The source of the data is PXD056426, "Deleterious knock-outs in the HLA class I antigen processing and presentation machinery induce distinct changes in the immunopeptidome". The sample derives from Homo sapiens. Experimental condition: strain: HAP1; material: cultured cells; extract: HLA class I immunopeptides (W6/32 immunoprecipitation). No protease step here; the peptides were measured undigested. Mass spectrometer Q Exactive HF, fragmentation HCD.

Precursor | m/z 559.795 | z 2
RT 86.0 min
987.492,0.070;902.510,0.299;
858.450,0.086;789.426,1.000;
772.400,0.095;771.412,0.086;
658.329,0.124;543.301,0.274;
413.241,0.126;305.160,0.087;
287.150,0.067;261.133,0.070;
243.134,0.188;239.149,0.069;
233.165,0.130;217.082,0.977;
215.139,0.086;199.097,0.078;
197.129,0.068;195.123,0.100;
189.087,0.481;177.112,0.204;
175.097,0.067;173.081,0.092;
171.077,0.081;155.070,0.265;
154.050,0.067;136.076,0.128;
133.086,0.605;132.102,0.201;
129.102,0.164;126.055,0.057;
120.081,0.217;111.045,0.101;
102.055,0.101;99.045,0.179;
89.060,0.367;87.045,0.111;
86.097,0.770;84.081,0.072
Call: SELPRFQEL (0.60); TDLPERFQL (0.35)
Different peptides fit this precursor.
Ion assignments for the leading candidate: [(86.097, "imm. L/I"), (102.055, "imm. E"), (120.081, "imm. F"), (132.102, "y1"), (189.087, "a2"), (217.082, "b2"), (243.134, "y2-H2O"), (658.329, "int. PRFQE"), (771.412, "y6-H2O"), (772.400, "y6-NH3"), (789.426, "y6"), (858.450, "b7"), (902.510, "y7"), (987.492, "b8")]